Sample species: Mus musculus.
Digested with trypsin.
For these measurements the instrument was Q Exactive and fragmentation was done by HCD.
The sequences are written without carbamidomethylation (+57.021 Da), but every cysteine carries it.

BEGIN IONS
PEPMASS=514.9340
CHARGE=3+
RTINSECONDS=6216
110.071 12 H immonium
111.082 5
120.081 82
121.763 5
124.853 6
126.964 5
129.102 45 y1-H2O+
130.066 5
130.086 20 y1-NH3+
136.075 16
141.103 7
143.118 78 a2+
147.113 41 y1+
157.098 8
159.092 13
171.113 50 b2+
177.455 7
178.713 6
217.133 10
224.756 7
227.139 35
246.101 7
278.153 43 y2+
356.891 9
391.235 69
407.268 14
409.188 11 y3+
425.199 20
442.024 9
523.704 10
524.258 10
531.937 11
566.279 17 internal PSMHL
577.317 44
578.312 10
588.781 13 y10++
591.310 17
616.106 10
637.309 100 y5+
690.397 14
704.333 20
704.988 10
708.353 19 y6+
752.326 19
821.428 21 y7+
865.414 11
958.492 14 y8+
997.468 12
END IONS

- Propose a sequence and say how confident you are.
  GLVPSMHLADIMMK (confident, 99%)